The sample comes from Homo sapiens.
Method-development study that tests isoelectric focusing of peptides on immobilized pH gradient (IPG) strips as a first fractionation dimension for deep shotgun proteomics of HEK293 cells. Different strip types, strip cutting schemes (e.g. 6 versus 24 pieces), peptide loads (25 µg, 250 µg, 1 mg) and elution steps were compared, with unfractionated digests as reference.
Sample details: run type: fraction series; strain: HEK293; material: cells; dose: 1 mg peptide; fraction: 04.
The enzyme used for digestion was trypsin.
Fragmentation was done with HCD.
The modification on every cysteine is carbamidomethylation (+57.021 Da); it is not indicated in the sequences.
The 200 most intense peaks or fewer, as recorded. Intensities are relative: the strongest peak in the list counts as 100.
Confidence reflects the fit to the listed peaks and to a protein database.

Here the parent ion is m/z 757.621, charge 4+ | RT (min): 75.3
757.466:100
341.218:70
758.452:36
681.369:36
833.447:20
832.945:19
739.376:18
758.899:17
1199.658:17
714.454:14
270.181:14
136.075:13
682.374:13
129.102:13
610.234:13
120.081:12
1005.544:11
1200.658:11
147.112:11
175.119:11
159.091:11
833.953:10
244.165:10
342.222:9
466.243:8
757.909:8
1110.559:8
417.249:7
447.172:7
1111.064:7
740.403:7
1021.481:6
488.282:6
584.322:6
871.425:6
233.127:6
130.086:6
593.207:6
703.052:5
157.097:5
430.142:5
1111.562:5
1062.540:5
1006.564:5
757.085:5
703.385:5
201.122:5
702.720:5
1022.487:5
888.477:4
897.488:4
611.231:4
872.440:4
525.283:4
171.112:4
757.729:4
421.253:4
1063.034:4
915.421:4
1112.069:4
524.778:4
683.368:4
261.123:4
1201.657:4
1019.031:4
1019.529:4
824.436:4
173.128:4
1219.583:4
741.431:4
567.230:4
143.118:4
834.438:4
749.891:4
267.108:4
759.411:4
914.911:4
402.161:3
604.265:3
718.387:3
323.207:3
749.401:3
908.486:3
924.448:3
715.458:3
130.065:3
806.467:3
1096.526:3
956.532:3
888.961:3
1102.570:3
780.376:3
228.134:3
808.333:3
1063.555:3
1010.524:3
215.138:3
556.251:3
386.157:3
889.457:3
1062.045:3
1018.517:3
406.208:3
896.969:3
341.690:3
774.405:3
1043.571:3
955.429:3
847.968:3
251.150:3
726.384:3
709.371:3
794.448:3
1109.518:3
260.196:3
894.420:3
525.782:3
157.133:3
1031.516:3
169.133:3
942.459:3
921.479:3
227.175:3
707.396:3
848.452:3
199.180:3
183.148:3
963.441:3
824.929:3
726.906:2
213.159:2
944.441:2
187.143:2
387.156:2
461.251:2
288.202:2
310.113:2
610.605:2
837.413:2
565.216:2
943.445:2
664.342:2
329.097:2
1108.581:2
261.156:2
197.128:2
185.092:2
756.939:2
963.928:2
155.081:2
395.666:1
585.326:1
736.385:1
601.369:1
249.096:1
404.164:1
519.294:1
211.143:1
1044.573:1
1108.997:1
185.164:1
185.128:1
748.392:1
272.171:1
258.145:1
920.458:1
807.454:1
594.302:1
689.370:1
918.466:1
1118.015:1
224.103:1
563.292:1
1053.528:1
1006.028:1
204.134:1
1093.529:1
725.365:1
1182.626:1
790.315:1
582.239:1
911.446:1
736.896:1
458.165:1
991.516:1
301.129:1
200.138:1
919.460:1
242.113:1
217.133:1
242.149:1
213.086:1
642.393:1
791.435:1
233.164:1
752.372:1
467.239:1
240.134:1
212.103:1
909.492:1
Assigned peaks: 120.081 is Imm-F, 136.075 is Imm-Y, 159.091 is Imm-W, 175.119 is y(1), 224.103 is int. PSG-H2O, 242.113 is int. PSG, 310.113 is b(2), 395.666 is b(6)-H2O^2+, 406.208 is int. PPPN, 421.253 is y(3), 447.172 is b(3), 519.294 is int. PPPNL, 556.251 is int. PSGWQ, 563.292 is int. PPRDP, 582.239 is a(4), 584.322 is y(4), 585.326 is y(4) M+1, 610.234 is b(4), 664.342 is y(5)-NH3, 681.369 is y(5), 682.374 is y(5) M+1, 774.405 is y(20)^3+, 790.315 is b(6)-H2O, 794.448 is y(6), 808.333 is b(6), 824.436 is y(14)-NH3^2+, 832.945 is y(14)^2+, 833.447 is y(14)^2+ M+1, 833.953 is y(14)^2+ M+2, 888.477 is y(15)-NH3^2+, 896.969 is y(15)^2+, 908.486 is y(7), 909.492 is y(7) M+1, 914.911 is b(15)^2+, 915.421 is b(15)^2+ M+1, 963.441 is b(16)^2+, 1005.544 is y(8), 1018.517 is y(17)^2+, 1053.528 is y(18)-NH3^2+, 1062.045 is y(18)^2+, 1062.540 is y(18)^2+ M+1, 1063.034 is y(18)^2+ M+2, 1108.997 is b(19)-NH3^2+, 1110.559 is y(19)^2+, 1111.064 is y(19)^2+ M+1, 1111.562 is y(19)^2+ M+2, 1112.069 is y(19)^2+ M+3, 1182.626 is y(10)-NH3, 1199.658 is y(10), 1200.658 is y(10) M+1, 1201.657 is y(10) M+2
Putative IDs:
1. [+43.0058]-HEHYPTPSGWQPPRDPPPNLPYFVR (99%)
Mods: carbamylation on the N-terminus | Chemical formula: C141H195N39O37 | Intensity explained: 31% | From protein: Large ribosomal subunit protein mL49 (MRPL49, Q13405) | Species: Homo sapiens